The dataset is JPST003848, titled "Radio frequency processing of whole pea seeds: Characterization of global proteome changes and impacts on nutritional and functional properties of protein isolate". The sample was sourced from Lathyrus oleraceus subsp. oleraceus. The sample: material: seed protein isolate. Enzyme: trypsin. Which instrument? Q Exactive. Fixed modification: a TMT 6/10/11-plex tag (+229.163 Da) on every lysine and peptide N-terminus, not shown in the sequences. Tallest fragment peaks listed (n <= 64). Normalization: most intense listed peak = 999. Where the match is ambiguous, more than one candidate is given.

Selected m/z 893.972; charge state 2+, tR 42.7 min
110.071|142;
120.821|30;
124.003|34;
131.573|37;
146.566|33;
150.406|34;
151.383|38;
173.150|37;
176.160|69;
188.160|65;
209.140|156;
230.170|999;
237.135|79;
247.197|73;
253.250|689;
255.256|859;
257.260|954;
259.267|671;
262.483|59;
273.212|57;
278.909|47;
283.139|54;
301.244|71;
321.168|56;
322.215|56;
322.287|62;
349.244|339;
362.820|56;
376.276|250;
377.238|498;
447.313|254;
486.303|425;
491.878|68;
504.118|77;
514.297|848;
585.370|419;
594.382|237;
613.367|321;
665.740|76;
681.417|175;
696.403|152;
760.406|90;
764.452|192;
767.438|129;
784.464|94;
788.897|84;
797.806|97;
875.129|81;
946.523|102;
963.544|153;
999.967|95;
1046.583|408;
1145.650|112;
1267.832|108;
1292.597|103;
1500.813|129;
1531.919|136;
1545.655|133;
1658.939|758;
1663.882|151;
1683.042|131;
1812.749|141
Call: FHVM[Oxidation]AQM[Oxidation]SFAK
Assignment confidence: 99%
PTMs: oxidation on M4 and oxidation on M7
Elemental formula: C75[13C]8H129N17[15N]2O20S2
Intensity explained: 43%
From protein: Cupin type-1 domain-containing protein (KIW84_024656, A0A9D5BCZ9)
Residues: 341-351
Protein's organism: Pisum sativum
Order not fixed by the main ion series: A5-M7
Assigned peaks: 110.07: Imm-H, 230.17: whole tag, 349.24: a1, 376.28: y1, 377.24: b1, 447.31: y2, 486.30: a2, 514.30: b2, 585.37: a3, 594.38: y3, 613.37: b3, 681.42: y4, 696.40: b4-CH4SO, 760.41: b4, 764.45: y5-CH4SO, 767.44: b5-CH4SO, 963.54: y7-CH4SO